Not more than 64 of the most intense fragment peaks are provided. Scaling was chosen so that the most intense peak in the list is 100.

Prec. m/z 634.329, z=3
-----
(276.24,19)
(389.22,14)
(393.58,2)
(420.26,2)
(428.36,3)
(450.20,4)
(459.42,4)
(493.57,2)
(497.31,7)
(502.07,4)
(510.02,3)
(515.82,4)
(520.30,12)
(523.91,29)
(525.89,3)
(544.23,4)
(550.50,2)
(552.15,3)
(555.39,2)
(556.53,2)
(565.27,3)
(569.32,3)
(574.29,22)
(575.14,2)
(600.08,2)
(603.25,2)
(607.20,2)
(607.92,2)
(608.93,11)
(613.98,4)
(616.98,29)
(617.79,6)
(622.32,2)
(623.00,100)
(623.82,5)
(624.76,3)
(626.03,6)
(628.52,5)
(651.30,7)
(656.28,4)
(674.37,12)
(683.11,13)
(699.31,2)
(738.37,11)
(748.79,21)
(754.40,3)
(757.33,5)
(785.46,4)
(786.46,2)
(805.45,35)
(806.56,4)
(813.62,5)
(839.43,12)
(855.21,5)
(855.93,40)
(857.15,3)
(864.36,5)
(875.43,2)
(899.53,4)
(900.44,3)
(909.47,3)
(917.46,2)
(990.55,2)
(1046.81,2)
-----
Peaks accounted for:
| m/z | ion |
|---|---|
| 276.24 | y2 +TR |
| 389.22 | y3 +I |
| 520.30 | y4 +M |
| 754.40 | y6 +SM(ox) |
| 428.36 | y7++ +T |
| 623.00 | y10++ +ENF |
| 656.28 | b4 |
| 785.46 | b5 +E |
| 899.53 | b6 +N |
| 523.91 | b7++ +F |
| 574.29 | b8++ +T |
| 608.93 | b9-H2O++ |
| 786.46 | b5 M+1 |
| 900.44 | b6 M+1 |
ID: (tmt)-IEAIENFTSM(ox)MITR 0.80; else (tmt)-IEAIENFTSMM(ox)ITR 0.20
Too few site-determining ions to place the modification firmly.
Neutral mass: 1899.965 Da

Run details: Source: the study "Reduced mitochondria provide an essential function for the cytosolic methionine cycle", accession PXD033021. Sample: Paratrimastix pyriformis. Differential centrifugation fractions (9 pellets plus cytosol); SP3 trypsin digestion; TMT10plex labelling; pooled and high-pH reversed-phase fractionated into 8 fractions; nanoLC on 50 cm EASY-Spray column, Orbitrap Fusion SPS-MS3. The sample: material: cells; tmt channels: differential centrifugation subcellular fractions (LOPIT). The enzyme used for digestion was trypsin. Which instrument and fragmentation? Orbitrap Fusion and CID. The fragment scans are low resolution (about ±0.5 m/z).